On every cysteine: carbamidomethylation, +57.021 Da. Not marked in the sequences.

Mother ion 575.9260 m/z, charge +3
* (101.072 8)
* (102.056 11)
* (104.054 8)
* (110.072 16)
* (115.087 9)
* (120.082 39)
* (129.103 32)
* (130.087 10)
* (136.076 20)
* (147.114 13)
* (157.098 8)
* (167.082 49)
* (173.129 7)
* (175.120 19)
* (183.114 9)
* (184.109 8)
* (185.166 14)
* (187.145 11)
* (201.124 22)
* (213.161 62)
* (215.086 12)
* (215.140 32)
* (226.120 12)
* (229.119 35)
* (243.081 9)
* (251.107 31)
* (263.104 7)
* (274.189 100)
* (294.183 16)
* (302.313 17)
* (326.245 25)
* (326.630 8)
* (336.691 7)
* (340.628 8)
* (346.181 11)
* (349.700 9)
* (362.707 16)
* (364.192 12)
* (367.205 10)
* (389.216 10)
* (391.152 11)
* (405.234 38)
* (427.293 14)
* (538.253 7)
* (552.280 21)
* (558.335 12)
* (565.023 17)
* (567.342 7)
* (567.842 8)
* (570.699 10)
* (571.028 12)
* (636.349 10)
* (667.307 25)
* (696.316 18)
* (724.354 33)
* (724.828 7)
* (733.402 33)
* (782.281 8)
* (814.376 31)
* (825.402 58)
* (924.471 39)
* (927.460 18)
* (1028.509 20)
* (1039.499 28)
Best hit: QMEDGHTLFDYDVR, 0.99
Modifications: none
Chemical formula: C74H108N20O26S
Theoretical neutral mass: 1724.7464 Da
Error: +5.6 ppm
Bonds covered: 8 of 13
Neutral mass: 1724.756 Da
Order not shown by the fragments: Q1-H6
Peak assignments:
175.120 → y1
274.189 → y2
389.216 → y3
552.280 → y4
667.307 → y5
814.376 → y6
927.460 → y7
1028.509 → y8
724.828 → y12-H2O++
243.081 → b2-NH3
340.628 → b6-H2O++
782.281 → b7-NH3
391.152 → b7-H2O++
101.072 → a1
102.056 → imm. E
104.054 → imm. M
110.072 → imm. H
120.082 → imm. F
136.076 → imm. Y

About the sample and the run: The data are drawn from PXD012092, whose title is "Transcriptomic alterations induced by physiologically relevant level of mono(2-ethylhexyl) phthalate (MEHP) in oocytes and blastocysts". The specimen is from Bos taurus. Sample conditions: material: in vitro matured oocytes (pool of 200). Cleavage enzyme: trypsin. The mass spectrometer was Q Exactive.